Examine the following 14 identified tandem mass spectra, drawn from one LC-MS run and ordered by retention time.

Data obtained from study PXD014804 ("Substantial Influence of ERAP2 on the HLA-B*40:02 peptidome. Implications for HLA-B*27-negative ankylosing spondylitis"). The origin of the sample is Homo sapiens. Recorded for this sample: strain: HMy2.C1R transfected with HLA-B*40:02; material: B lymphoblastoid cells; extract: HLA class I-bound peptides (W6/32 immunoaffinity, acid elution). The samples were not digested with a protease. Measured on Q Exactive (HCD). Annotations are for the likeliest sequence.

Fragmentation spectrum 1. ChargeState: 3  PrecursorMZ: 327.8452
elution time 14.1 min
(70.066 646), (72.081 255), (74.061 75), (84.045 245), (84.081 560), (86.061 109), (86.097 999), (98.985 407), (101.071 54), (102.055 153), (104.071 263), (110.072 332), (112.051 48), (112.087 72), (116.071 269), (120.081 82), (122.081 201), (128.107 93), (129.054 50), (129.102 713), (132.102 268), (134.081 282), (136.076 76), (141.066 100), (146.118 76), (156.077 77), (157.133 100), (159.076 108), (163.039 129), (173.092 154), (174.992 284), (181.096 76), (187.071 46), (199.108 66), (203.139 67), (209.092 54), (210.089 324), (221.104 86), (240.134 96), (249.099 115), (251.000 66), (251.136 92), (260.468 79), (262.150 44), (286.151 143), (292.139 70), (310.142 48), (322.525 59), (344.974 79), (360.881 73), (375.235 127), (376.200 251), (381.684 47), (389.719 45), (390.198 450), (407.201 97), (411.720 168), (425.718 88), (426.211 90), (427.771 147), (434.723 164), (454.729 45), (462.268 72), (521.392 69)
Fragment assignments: imm E-H2O 84.05, imm L/I 86.10, imm E 102.06, imm H 110.07, imm R-NH3 112.09, y1+ 132.10, y2+ 203.14, b2+ 286.15, b6-NH3++ 381.68, b6++ 390.20, b7++ 425.72
Likeliest peptide: REERAHAL, highly likely
Modified residues: none
Chemical formula: C40H68N16O13
Share of listed intensity explained: 26%
Bond coverage: 3 of 7
Order not fixed by the main ion series: R1-E2, E3-H6

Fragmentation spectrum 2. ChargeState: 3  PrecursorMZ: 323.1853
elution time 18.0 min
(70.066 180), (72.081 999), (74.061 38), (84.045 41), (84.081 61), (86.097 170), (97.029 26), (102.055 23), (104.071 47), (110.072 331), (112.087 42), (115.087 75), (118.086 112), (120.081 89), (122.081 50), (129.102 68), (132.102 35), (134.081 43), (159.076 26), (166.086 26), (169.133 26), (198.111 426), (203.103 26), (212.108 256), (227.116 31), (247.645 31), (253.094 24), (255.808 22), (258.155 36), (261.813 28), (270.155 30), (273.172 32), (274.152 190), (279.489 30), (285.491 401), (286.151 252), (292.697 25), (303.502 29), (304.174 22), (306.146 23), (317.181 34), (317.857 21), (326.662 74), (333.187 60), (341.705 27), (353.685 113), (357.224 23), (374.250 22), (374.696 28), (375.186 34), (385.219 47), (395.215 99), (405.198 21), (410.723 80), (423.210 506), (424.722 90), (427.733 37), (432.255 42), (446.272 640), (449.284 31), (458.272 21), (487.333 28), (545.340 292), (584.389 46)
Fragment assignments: imm V 72.08, imm E-H2O 84.05, imm L/I 86.10, imm E 102.06, imm H 110.07, imm R-NH3 112.09, y1+ 132.10, b3-H2O++ 203.10, b3++ 212.11, a2+ 258.16, y5++ 273.17, b2+ 286.15, parent-H2O+++ 317.18, y6-NH3++ 333.19, y6++ 341.71, b6-NH3++ 374.70, a3+ 395.22, b3-H2O+ 405.20, b3+ 423.21, y4+ 446.27, y5+ 545.34
Likeliest peptide: REHVSRAL, almost certain
Modified residues: none
Chemical formula: C40H70N16O12
Share of listed intensity explained: 58%
Bond coverage: 4 of 7
Order not fixed by the main ion series: R1-E2, S5-A7

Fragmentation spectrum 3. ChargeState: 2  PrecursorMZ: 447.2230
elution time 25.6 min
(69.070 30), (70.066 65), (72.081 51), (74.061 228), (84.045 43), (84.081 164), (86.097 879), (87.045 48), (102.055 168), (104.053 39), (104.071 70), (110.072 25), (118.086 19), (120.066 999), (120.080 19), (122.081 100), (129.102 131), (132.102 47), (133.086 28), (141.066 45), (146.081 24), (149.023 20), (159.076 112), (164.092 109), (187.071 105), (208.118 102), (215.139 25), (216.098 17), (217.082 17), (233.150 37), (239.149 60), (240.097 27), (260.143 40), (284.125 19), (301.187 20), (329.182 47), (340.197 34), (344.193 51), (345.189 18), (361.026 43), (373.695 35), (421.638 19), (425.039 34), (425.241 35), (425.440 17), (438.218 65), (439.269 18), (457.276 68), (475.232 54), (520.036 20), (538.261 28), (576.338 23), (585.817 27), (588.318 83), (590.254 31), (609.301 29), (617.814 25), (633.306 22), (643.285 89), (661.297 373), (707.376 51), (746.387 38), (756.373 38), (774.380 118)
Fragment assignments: imm T 74.06, imm E-H2O 84.05, imm K-NH3 84.08, imm L/I 86.10, y1-H2O+ 102.06, imm M 104.05, y1+ 120.07, a2+ 159.08, b2+ 187.07, y2-H2O+ 215.14, int GSA 216.10, y2+ 233.15, int MK 260.14, int GSAI 329.18, int KGSA 344.19, y7-H2O++ 345.19, parent-H2O++ 438.22, y6+ 576.34, b6+ 590.25, a7+ 633.31, b7-H2O+ 643.29, b7+ 661.30, y7+ 707.38, a8+ 746.39, b8-H2O+ 756.37, b8+ 774.38
Likeliest peptide: GEMKGSAIT, almost certain
Modified residues: none
Chemical formula: C36H64N10O14S
Share of listed intensity explained: 70%
Bond coverage: 5 of 8
Order not fixed by the main ion series: G1-E2, K4-S6

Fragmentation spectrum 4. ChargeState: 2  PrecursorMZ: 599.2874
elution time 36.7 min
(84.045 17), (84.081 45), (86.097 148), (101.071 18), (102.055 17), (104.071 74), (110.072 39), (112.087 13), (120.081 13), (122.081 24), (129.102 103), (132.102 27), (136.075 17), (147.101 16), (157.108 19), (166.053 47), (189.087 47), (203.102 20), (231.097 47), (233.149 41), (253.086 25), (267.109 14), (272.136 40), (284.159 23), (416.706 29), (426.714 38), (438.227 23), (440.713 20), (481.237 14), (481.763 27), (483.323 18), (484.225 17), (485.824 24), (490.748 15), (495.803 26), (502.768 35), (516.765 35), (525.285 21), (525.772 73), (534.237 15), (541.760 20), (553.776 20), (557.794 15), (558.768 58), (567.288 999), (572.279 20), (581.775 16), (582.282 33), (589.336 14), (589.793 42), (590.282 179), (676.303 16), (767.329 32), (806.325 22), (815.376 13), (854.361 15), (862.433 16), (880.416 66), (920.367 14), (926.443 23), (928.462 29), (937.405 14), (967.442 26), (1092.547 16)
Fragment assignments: imm E-H2O 84.05, imm L/I 86.10, imm Q 101.07, imm E 102.06, imm R-NH3 112.09, imm F 120.08, y1+ 166.05, y2-CH4SO+ 189.09, y2+ 253.09, b2+ 272.14, b6++ 416.71, b8++ 516.77, parent-CH4SO++ 567.29, parent-H2O++ 590.28, b5+ 676.30, b6-NH3+ 815.38, y7+ 926.44, b7-NH3+ 928.46
Likeliest peptide: RDFQERLSM(ox), almost certain
Modified residues: oxidation on M9
Chemical formula: C49H80N16O17S
Share of listed intensity explained: 56%
Bond coverage: 5 of 8
Order not fixed by the main ion series: R1-D2, F3-E5

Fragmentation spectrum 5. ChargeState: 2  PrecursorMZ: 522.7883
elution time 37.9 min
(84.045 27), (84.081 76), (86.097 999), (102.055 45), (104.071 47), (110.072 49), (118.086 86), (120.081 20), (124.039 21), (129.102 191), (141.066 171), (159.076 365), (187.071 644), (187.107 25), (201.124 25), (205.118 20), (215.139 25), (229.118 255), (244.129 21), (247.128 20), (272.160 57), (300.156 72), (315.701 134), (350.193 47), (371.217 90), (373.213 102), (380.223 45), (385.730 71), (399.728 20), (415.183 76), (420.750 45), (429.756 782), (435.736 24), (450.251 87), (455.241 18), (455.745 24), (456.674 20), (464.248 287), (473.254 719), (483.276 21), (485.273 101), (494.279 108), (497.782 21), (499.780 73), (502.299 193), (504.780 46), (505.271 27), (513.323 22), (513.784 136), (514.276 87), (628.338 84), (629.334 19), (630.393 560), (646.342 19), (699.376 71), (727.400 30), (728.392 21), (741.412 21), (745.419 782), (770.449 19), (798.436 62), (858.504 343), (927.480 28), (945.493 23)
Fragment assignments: imm E-H2O 84.05, imm K-NH3 84.08, imm L/I 86.10, imm E 102.06, y1+ 118.09, a2+ 159.08, b2+ 187.07, y2-H2O+ 229.12, int DK 244.13, y2+ 247.13, a3+ 272.16, b3+ 300.16, y5++ 315.70, b6++ 350.19, y6++ 373.21, b7++ 399.73, b4+ 415.18, y7-H2O++ 420.75, y7++ 429.76, b8-H2O++ 455.24, b8++ 464.25, y4-NH3+ 485.27, y8++ 494.28, y4+ 502.30, parent-H2O++ 513.78, parent-NH3++ 514.28, y5+ 630.39, b6+ 699.38, y6-NH3+ 728.39, y6+ 745.42, y7+ 858.50, b8+ 927.48
Likeliest peptide: GEIDKRVEV, almost certain
Modified residues: none
Chemical formula: C44H77N13O16
Share of listed intensity explained: 75%
Bond coverage: 8 of 8
Order not fixed by the main ion series: none

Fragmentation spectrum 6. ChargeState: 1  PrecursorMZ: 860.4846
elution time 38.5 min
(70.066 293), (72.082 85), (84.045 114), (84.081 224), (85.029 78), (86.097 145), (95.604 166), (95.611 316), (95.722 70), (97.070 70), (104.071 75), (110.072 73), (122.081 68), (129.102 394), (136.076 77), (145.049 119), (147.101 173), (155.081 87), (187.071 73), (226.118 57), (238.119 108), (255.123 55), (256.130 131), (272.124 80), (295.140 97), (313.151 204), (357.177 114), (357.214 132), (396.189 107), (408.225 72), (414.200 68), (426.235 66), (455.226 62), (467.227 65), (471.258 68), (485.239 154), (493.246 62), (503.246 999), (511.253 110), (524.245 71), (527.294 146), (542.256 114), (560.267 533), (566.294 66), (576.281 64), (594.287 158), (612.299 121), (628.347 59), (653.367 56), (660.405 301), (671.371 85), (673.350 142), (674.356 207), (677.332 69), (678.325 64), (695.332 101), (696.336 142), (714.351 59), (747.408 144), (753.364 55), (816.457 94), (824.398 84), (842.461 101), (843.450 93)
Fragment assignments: imm V 72.08, imm E-H2O 84.05, imm L/I 86.10, b3+ 272.12, b5+ 527.29, b6+ 628.35, y6+ 660.41, parent-H2O+ 842.46, parent-NH3+ 843.45
Likeliest peptide: AEAVRTTL, highly likely
Modified residues: none
Chemical formula: C36H65N11O13
Share of listed intensity explained: 13%
Bond coverage: 4 of 7
Order not fixed by the main ion series: A1-E2, V4-R5, T7-L8

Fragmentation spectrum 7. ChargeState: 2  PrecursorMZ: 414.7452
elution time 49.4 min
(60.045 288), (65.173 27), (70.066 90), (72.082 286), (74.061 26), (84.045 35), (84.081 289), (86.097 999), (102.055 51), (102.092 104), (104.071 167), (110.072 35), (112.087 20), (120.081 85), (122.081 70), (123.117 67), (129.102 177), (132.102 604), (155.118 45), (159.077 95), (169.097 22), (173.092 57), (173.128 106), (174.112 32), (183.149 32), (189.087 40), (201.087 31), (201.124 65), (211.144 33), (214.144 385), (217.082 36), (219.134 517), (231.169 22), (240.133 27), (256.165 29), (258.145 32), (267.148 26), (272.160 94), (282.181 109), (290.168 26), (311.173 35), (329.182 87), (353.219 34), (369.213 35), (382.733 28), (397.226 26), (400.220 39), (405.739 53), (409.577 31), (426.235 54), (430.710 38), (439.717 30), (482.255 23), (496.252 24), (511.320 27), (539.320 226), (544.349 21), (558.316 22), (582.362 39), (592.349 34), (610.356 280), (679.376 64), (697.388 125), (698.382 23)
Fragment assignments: imm S 60.05, imm P 70.07, imm E-H2O 84.05, imm K-NH3 84.08, imm L/I 86.10, imm E 102.06, y1+ 132.10, int AS 159.08, int AP 169.10, int EA-CO 173.09, int PI-CO 183.15, int EA 201.09, y2-H2O+ 201.12, int PI 211.14, y2+ 219.13, b2-H2O+ 240.13, b2+ 258.15, y3-H2O+ 272.16, int API 282.18, y3+ 290.17, b3-H2O+ 311.17, b3+ 329.18, int APIA 353.22, int PIAS 369.21, parent-H2O++ 405.74, b4+ 426.24, a5+ 511.32, b5+ 539.32, a6+ 582.36, b6-H2O+ 592.35, b6+ 610.36, b7-H2O+ 679.38, b7+ 697.39
Likeliest peptide: KEAPIASL, almost certain
Modified residues: none
Chemical formula: C37H65N9O12
Share of listed intensity explained: 69%
Bond coverage: 6 of 7
Order not fixed by the main ion series: K1-E2

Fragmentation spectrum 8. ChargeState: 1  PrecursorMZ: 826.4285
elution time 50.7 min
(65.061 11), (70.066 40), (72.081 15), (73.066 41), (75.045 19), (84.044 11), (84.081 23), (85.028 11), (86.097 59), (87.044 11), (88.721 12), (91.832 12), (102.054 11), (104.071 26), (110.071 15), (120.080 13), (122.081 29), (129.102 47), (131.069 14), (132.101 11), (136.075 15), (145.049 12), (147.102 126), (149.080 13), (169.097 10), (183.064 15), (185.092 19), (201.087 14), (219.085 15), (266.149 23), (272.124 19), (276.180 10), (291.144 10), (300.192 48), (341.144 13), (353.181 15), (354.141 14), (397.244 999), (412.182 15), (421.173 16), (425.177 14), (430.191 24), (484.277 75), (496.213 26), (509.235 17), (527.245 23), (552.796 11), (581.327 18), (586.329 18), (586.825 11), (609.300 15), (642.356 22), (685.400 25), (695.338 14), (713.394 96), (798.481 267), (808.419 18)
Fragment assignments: imm P 70.07, imm E-H2O 84.04, imm L/I 86.10, imm E 102.05, y1+ 132.10, int PA 169.10, int SP 185.09, b2+ 201.09, int PPA 266.15, b3+ 272.12, y3+ 300.19, int ASPP 353.18, y4+ 397.24, b5-H2O+ 412.18, b5+ 430.19, y5+ 484.28, b6-H2O+ 509.24, b6+ 527.25, b8+ 695.34, parent-H2O+ 808.42
Likeliest peptide: AEAASPPAL, almost certain
Modified residues: none
Chemical formula: C36H59N9O13
Share of listed intensity explained: 57%
Bond coverage: 6 of 8
Order not fixed by the main ion series: A1-E2, P7-A8

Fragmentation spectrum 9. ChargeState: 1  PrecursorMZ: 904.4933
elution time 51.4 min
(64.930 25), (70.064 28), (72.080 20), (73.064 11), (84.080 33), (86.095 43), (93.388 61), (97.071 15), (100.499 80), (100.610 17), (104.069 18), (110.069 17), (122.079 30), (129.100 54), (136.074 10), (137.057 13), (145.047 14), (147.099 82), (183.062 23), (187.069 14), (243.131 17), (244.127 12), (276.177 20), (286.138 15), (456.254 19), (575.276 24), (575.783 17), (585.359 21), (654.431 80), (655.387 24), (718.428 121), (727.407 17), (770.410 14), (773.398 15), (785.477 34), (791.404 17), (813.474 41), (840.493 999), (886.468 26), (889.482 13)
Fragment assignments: imm V 72.08, imm L/I 86.10, b2+ 187.07, b4+ 456.25, y6-CH4SO+ 654.43, y6+ 718.43, b7+ 773.40, parent-CH4SO+ 840.49, parent-H2O+ 886.47
Likeliest peptide: GELRAM(ox)VL, highly likely
Modified residues: oxidation on M6
Chemical formula: C38H69N11O12S
Share of listed intensity explained: 62%
Bond coverage: 3 of 7
Order not fixed by the main ion series: G1-E2, L3-R4, A5-V7

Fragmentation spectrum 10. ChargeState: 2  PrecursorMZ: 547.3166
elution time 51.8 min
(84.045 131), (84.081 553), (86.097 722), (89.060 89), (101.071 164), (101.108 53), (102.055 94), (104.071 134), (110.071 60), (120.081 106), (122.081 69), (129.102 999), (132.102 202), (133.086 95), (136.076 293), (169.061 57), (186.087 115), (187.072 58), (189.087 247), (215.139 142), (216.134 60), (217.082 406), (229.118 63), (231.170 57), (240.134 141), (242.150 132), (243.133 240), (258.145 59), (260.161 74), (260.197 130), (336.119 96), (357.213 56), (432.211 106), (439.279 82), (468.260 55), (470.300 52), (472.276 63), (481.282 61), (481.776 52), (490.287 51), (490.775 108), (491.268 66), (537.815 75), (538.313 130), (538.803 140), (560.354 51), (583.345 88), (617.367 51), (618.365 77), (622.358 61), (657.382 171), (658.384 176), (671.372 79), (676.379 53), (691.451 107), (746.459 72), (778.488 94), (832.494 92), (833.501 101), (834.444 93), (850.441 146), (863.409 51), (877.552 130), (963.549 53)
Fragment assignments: imm E-H2O 84.05, imm K-NH3 84.08, imm L/I 86.10, imm K 101.11, imm E 102.06, y1+ 132.10, imm Y 136.08, a2+ 189.09, b2+ 217.08, y4-NH3++ 260.16, y2+ 260.20, y7++ 439.28, parent-H2O++ 538.31, parent-NH3++ 538.80, b6+ 671.37, y6+ 778.49, b7+ 834.44, y7+ 877.55
Likeliest peptide: SEVNKLYKL, almost certain
Modified residues: none
Chemical formula: C50H84N12O15
Share of listed intensity explained: 42%
Bond coverage: 5 of 8
Order not fixed by the main ion series: S1-E2, N4-L6

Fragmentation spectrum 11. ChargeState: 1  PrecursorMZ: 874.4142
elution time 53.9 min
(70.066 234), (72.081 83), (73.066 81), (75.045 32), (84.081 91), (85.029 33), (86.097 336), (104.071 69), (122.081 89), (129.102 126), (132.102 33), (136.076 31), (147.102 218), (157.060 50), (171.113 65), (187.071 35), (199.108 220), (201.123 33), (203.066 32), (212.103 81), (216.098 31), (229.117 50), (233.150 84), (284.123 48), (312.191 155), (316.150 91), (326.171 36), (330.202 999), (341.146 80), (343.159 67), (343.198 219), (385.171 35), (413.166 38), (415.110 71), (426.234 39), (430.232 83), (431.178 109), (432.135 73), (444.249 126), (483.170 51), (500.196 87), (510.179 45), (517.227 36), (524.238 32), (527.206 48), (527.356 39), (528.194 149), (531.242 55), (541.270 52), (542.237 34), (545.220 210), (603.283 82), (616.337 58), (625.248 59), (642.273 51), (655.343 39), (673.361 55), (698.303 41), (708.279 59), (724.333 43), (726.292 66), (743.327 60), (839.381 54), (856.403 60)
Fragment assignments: imm P 70.07, imm L/I 86.10, y1+ 132.10, int PT-CO 171.11, int PT 199.11, int DI-CO 201.12, b2+ 203.07, int NP 212.10, int DI 229.12, y2+ 233.15, y3-H2O+ 312.19, b3+ 316.15, y3+ 330.20, int IDN 343.16, b4-H2O+ 413.17, y4-H2O+ 426.23, b4+ 431.18, y4+ 444.25, a5+ 517.23, b5-H2O+ 527.21, b5-NH3+ 528.19, b5+ 545.22, b6-NH3+ 625.25, b6+ 642.27, b7-NH3+ 726.29, b7+ 743.33, parent-H2O+ 856.40
Likeliest peptide: SDIDNPTL, almost certain
Modified residues: none
Chemical formula: C36H59N9O16
Share of listed intensity explained: 59%
Bond coverage: 6 of 7
Order not fixed by the main ion series: S1-D2

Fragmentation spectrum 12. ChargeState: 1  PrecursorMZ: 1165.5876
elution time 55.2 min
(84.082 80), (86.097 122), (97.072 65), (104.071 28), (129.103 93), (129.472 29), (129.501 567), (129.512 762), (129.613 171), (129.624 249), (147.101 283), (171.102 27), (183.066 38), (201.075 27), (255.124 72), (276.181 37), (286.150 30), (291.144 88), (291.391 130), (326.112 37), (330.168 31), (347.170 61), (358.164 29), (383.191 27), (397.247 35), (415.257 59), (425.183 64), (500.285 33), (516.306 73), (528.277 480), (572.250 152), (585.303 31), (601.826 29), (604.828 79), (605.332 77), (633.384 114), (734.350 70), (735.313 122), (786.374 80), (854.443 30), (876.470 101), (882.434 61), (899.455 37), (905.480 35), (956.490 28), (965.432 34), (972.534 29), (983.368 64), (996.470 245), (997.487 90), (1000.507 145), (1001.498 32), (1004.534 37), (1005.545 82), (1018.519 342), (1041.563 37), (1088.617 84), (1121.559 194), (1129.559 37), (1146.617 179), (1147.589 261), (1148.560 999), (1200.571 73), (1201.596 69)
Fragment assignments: imm L/I 86.10, b2+ 286.15, a4+ 500.29, b4+ 528.28, b5+ 585.30, b8-NH3+ 882.43, b8+ 899.46, b9+ 1000.51, parent-H2O+ 1147.59, parent-NH3+ 1148.56
Likeliest peptide: REIEGSQVTF, almost certain
Modified residues: none
Chemical formula: C50H80N14O18
Share of listed intensity explained: 28%
Bond coverage: 5 of 9
Order not fixed by the main ion series: R1-E2, I3-E4, S6-V8

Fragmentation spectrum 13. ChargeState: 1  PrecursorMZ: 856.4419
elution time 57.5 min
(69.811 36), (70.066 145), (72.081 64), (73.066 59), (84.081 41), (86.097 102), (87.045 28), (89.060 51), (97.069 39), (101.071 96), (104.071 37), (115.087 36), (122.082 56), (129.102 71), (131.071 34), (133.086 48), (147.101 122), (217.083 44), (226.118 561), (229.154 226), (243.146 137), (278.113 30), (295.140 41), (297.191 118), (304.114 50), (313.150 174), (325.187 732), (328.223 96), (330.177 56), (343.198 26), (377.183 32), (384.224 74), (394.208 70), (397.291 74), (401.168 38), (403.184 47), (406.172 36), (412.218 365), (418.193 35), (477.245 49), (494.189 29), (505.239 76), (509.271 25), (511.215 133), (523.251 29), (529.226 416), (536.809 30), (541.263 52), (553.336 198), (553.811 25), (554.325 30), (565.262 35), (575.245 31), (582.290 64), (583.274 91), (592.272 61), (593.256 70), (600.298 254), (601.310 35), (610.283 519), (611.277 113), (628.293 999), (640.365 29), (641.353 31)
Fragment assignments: imm P 70.07, imm V 72.08, imm L/I 86.10, imm Q 101.07, b2+ 217.08, int PQ 226.12, y2+ 229.15, int SPQ-H2O 295.14, b3+ 304.11, int SPQ 313.15, int PQV 325.19, y3+ 328.22, b4+ 401.17, int SPQV 412.22, b5-H2O+ 511.22, b5+ 529.23, y5+ 553.34, a6+ 600.30, b6-H2O+ 610.28, b6+ 628.29, y6+ 640.37
Likeliest peptide: SESPQVPL, almost certain
Modified residues: none
Chemical formula: C37H61N9O14
Share of listed intensity explained: 70%
Bond coverage: 5 of 7
Order not fixed by the main ion series: S1-E2, P7-L8

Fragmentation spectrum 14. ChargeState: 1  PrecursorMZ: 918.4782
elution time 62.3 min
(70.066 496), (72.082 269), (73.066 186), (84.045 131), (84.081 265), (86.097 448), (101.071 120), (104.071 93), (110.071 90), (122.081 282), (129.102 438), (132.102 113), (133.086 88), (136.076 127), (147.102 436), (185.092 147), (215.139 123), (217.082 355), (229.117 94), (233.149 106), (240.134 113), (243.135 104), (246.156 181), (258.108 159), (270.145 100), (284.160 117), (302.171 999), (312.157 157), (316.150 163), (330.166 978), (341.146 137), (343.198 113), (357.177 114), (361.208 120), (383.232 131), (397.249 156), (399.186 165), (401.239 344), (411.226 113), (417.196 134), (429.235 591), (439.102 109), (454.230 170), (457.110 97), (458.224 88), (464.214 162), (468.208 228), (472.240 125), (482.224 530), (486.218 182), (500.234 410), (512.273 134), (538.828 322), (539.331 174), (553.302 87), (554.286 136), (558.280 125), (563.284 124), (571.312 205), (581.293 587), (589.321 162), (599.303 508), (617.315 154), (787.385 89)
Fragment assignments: imm V 72.08, imm E-H2O 84.05, imm L/I 86.10, imm Q 101.07, y1+ 132.10, y2-H2O+ 215.14, b2+ 217.08, y2+ 233.15, a3+ 302.17, b3+ 330.17, y3-H2O+ 343.20, int VEQ 357.18, y3+ 361.21, a4+ 401.24, b4-H2O+ 411.23, b4+ 429.24, int VEQT 458.22, y4-H2O+ 472.24, b5+ 558.28, y5-H2O+ 571.31, y5+ 589.32, b7+ 787.39
Likeliest peptide: SELVEQTL, almost certain
Modified residues: none
Chemical formula: C39H67N9O16
Share of listed intensity explained: 40%
Bond coverage: 6 of 7
Order not fixed by the main ion series: S1-E2